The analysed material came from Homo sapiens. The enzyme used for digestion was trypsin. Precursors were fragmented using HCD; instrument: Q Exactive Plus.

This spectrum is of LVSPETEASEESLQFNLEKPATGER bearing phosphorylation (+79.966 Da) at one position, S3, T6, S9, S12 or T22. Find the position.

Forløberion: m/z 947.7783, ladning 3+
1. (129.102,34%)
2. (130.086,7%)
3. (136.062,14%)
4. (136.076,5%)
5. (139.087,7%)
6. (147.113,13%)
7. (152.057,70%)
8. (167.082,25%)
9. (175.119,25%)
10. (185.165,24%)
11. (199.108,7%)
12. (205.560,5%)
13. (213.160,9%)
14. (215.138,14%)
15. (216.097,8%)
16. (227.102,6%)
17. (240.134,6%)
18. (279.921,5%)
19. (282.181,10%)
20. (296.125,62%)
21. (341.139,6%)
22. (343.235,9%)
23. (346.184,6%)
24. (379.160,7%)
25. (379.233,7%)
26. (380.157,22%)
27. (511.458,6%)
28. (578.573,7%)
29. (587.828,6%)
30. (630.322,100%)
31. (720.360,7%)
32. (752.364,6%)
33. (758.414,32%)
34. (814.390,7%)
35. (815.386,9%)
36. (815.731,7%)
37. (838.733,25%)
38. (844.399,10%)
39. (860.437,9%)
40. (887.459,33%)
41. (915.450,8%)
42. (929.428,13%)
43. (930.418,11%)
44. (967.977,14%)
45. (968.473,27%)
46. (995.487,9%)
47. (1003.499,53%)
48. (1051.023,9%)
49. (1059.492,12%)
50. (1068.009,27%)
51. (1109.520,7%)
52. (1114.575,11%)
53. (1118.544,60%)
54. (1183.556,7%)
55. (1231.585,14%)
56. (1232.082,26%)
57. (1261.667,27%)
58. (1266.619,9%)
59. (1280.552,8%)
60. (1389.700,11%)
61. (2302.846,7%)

The site is S3, and the peptide is written LVS(+79.97)PETEASEESLQFNLEKPATGER. It is S3, and not T6, that fits b3 at 380.157, y20(2+) at 1118.544 and y22(2+) at 1231.585. The evidence from y18(2+) at 1003.499, y19(2+) at 1068.009 and y20(2+) at 1118.544 fits S3 and not S9. S3 fits y18(2+) at 1003.499, y19(2+) at 1068.009 and y20(2+) at 1118.544; the alternative, S12, fails to.

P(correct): 0.99
Ion assignments: 175.119 y1, 185.165 a2, 199.108 PE-CO internal, 213.160 b2, 227.102 PE internal, 282.181 b3-H3PO4, 379.233 b4-H3PO4, 380.157 b3, 630.322 y6, 758.414 y7, 887.459 y8, 915.450 y16-H2O(2+), 967.977 y17(2+), 968.473 y17(2+) 13C, 1003.499 y18(2+), 1059.492 y19-NH3(2+), 1068.009 y19(2+), 1109.520 y20-H2O(2+), 1114.575 y10, 1118.544 y20(2+), 1231.585 y22(2+), 1232.082 b22-H2O(2+), 1261.667 y11, 1389.700 y12